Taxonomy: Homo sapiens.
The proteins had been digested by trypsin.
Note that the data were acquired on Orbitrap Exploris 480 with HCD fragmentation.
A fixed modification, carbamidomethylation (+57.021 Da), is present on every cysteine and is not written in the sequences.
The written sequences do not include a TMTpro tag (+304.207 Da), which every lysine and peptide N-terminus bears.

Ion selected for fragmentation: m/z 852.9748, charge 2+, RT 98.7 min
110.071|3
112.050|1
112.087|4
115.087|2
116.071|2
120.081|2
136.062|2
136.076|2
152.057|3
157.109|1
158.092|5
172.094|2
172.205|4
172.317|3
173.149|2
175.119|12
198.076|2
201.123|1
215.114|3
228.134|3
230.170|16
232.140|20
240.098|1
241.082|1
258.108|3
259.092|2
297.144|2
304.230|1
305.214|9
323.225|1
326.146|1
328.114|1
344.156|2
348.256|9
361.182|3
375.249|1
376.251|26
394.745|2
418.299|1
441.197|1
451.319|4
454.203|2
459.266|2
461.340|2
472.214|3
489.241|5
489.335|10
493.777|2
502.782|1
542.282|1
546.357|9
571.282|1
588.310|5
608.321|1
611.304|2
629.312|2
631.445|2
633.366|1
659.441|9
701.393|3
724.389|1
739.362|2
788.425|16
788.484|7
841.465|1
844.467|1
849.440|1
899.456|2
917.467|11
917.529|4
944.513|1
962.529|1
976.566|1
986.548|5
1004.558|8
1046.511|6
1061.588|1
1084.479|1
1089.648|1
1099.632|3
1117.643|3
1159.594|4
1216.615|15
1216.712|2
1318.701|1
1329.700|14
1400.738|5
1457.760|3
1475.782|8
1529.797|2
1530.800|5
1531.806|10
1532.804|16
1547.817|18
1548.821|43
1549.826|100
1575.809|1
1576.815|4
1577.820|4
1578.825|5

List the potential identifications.
1. ALGLEESLVQEGR, secure, 99%

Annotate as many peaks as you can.
376.251 (b1); 232.140 (y2); 788.425 (y7); 1216.615 (y11); 1329.700 (y12); 175.119 (y1); 917.467 (y8); 489.335 (b2); 546.357 (b3); 348.256 (a1); 659.441 (b4); 305.214 (whole tag); 1004.558 (b7); 788.484 (b5); 1046.511 (y9); 986.548 (b7-18); 158.092 (y1-17); 588.310 (y5); 489.241 (y4); 112.087 (imm(R-17)); 917.529 (b6); 1159.594 (y10); 1117.643 (b8); 701.393 (y6); 361.182 (y3); 228.134 (int. VQ); 215.114 (y2-17); 1099.632 (b8-18); 258.108 (int. QE); 472.214 (y4-17); 461.340 (a2); 631.445 (a4); 259.092 (int. EE); 344.156 (y3-17); 899.456 (y8-18); 1216.712 (b9); 241.082 (int. EE-18); 571.282 (y5-17); 844.467 (precursor-17^2); 201.123 (int. SL); 240.098 (int. QE-18); 1089.648 (a8); 157.109 (y1-18); 976.566 (a7)

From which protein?
Microtubule-associated protein 1A (MAP1A, P78559), residues 1620 to 1632.

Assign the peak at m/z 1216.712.
The signal at m/z 1216.712 corresponds to b9, namely the first 9 residues (ALGLEESLV), charge 1+.